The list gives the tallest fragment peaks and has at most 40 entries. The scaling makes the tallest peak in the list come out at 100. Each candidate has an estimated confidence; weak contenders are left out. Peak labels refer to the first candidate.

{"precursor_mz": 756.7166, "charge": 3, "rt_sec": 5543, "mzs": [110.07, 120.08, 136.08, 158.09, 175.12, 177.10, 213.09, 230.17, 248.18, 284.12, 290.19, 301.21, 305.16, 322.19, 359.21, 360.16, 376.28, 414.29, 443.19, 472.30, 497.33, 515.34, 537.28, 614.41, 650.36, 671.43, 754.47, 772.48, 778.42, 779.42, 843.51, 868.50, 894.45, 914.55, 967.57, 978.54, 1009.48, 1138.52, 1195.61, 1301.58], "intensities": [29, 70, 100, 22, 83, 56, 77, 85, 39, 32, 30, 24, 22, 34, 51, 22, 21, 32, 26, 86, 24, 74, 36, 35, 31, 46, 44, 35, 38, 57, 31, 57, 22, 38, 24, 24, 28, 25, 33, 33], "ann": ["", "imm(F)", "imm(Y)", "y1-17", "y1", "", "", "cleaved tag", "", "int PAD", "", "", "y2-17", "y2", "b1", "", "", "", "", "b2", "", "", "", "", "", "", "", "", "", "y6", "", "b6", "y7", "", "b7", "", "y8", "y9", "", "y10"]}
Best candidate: [+229.1629]-EIPADIVYEDDLC[+57.0215]LAFR
ID confidence: very strong, 99%
Close rivals: none found
Elemental formula: C99[13C]4H159N22[15N]O32S
Calculated monoisotopic mass: 2267.1347 Da
Precursor error: -3.0 ppm
Bond coverage: 10 of 16
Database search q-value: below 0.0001
Neutral mass: 2267.128 Da
Probably co-isolated: [+229.1629]-ALTVGTAAPDFTALDDAGQSIQLSQFR [z=4] - b2 = 414.29, b3 = 515.34, y4 = 537.28, b4 = 614.41, y5 = 650.36, b5 = 671.43, b6 = 772.48, y6 = 778.42, b7 = 843.51, b8 = 914.55, y8 = 978.54

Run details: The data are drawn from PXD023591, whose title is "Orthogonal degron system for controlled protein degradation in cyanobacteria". Biological source: Synechococcus elongatus PCC 7942 = FACHB-805. Protein digestion was performed with trypsin.